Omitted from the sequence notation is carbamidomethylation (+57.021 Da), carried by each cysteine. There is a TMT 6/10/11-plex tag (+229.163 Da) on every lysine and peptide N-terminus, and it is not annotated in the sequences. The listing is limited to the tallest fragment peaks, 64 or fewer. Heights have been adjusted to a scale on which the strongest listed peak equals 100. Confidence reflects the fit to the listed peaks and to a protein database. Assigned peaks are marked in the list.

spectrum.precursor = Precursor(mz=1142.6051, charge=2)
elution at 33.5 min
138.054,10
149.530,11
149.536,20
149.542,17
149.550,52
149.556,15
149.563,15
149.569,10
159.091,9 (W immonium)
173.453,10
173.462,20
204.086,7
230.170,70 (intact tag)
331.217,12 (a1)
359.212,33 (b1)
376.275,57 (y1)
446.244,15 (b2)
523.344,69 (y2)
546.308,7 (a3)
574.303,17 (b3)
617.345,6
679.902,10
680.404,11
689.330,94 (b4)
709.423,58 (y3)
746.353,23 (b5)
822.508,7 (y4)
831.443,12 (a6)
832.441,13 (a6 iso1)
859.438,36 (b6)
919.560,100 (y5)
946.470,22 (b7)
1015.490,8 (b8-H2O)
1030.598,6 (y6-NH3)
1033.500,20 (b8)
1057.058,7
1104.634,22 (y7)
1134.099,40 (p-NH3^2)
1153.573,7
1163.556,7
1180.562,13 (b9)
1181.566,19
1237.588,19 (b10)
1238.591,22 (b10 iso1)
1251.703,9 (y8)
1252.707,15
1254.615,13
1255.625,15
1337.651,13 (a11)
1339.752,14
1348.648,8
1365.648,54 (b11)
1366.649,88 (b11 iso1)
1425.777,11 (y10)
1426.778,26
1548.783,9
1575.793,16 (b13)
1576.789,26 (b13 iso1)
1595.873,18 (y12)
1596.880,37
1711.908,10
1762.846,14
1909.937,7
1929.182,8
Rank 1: ESQDGLSSFGQPLWFK (high, 99%)
Modifications: only the fixed ones
Elemental formula: C100[13C]8H160N22[15N]2O30
Mass error: +0.7 ppm
Explained intensity: 71%
Neutral mass: 2283.196 Da

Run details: organism=Homo sapiens. Recorded for this sample: material: sperm from semen; clinical group: normal. The proteins underwent trypsin digestion. Run on Orbitrap Fusion, fragmented with HCD.